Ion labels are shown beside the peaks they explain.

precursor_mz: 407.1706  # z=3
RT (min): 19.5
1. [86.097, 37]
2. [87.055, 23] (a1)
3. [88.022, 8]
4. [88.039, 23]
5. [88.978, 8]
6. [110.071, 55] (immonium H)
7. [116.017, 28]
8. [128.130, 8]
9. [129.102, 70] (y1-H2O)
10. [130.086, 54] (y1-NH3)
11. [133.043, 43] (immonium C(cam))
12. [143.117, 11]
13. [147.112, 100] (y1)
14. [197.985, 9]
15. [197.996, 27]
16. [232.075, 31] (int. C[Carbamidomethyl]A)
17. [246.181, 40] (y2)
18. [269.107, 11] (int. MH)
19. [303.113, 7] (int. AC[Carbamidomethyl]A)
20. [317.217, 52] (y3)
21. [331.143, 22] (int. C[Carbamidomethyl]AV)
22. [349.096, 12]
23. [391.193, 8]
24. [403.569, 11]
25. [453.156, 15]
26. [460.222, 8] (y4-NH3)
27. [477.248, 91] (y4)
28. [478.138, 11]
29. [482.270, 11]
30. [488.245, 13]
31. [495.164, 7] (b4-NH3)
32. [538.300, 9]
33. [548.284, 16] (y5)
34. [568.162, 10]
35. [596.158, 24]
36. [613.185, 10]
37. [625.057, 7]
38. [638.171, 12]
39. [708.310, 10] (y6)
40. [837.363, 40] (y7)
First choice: NMHEC[Carbamidomethyl]AC[Carbamidomethyl]AVK
Reliability: 0.99
Chemical formula: C47H78N16O16S3 | Precursor error: -3.6 ppm | Bond coverage: 7 of 9

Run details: In terms of species, the sample is from Schistosoma mansoni. Sample conditions: material: esophageal fragment of adult worm; time: adult, 45 days after mouse infection. The peptides come from proteins digested with trypsin. The instrument was Q Exactive HF.